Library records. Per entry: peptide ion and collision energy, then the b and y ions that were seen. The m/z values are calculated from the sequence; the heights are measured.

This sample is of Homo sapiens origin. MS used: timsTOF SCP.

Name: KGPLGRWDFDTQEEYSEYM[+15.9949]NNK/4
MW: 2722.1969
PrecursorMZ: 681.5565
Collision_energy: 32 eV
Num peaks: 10
343.1523 100 y5(2+)
375.1987 65 y3
685.2974 64 y5
701.3491 7 b12(2+)
765.8704 19 b13(2+)
814.3400 43 y6
830.3917 93 b14(2+)
901.3720 30 y7
910.4894 79 b8
911.9234 70 b15(2+)

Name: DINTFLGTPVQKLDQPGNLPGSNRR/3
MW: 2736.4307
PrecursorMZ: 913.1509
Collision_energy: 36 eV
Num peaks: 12
343.1612 44 b3
444.2089 38 b4
534.2889 34 y10(2+)
591.2773 17 b5
598.3182 23 y11(2+)
704.3614 18 b6
912.9781 4 b17(2+)
913.4962 100 y8
938.5110 25 y17(2+)
989.0349 20 y18(2+)
1017.5456 38 y19(2+)
1255.1671 21 y23(2+)

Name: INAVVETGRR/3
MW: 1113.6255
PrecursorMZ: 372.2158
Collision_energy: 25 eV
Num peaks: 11
245.1482 31 y4(2+)
331.2201 21 y2
359.2037 100 y6(2+)
388.2415 37 y3
408.7379 50 y7(2+)
444.2565 62 y8(2+)
489.2892 63 y4
501.2780 63 y9(2+)
618.3318 31 y5
717.4002 25 y6
816.4686 34 y7

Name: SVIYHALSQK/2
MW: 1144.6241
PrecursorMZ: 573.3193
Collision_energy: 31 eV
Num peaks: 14
275.1714 62 y2
300.1918 71 b3
362.2034 84 y3
463.2551 42 b4
475.2875 73 y4
546.3246 84 y5
600.3140 64 b5
671.3511 86 b6
683.3835 100 y6
784.4352 61 b7
846.4468 75 y7
871.4672 44 b8
959.5309 98 y8
999.5258 56 b9

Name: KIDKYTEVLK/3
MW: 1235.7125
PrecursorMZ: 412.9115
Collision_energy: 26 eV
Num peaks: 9
260.1969 100 y2
357.2133 54 b3
359.2653 8 y3
439.7346 71 b7(2+)
440.7606 81 y7(2+)
488.3079 71 y4
498.2740 46 y8(2+)
589.3555 64 y5
752.4189 48 y6

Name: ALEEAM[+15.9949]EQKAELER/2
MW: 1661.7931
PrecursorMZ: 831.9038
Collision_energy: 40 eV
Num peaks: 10
417.2456 64 y3
443.2137 58 b4
514.2507 49 b5
546.2882 100 y4
617.3253 25 y5
661.2861 31 b6
745.4203 56 y6
790.3287 23 b7
873.4789 23 y7
1220.5940 21 y10

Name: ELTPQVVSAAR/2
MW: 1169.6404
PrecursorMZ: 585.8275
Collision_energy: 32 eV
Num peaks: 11
243.1339 29 b2
317.1932 30 y3
344.1816 26 b3
404.2252 79 y4
503.2936 91 y5
569.2930 17 b5
602.3621 100 y6
668.3614 24 b6
730.4206 56 y7
827.4734 76 y8
928.5211 51 y9